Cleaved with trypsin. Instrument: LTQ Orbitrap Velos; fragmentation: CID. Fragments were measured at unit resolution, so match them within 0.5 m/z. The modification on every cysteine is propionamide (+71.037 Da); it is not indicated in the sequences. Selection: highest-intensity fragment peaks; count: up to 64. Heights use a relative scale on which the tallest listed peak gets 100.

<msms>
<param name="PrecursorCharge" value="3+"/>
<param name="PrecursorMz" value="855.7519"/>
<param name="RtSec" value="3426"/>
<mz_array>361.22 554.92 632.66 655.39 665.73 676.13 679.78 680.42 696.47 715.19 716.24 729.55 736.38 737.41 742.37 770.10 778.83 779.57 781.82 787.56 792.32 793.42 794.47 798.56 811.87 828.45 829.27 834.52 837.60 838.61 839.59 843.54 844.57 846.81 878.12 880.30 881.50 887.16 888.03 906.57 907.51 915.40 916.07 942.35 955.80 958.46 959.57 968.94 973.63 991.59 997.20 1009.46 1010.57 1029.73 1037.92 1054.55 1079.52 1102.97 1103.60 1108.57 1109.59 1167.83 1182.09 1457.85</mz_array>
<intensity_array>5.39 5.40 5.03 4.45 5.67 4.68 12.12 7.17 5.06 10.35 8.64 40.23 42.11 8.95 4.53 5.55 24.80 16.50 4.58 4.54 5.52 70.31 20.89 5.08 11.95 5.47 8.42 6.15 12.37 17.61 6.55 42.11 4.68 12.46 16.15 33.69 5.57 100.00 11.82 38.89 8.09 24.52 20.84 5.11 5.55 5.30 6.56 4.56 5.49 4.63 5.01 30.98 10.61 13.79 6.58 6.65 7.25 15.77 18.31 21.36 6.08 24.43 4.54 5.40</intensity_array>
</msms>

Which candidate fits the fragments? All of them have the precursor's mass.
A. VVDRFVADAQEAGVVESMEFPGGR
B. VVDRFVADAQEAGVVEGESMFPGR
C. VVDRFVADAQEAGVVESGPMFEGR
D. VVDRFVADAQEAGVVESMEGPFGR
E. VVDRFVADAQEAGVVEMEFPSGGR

The answer is C. In terms of matched b and y ions, the counts are 16 for A, 14 for B, 21 for C, 16 for D and 14 for E.

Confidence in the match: 99%
Assignments: 887.16 (b17 2+) | 793.42 (y7) | 736.38 (y6) | 843.54 (b16 2+) | 729.55 (b14 2+) | 906.57 (b18-H2O 2+) | 880.30 (y8) | 1009.46 (y9) | 778.83 (b15 2+) | 915.40 (b18 2+) | 1167.83 (b22 2+) | 1108.57 (y10) | 794.47 (y7 13C) | 878.12 (b17-H2O 2+) | 1102.97 (b21 2+) | 1029.73 (b20 2+) | 679.78 (b13 2+) | 1010.57 (y9 13C) | 737.41 (y6 13C) | 834.52 (b16-H2O 2+) | 1109.59 (y10 13C) | 881.50 (y8 13C) | 770.10 (b15-H2O 2+) | 973.63 (b9) | 1457.85 (b14) | 554.92 (y10 2+) | 361.22 (y3) | 787.56 (b7)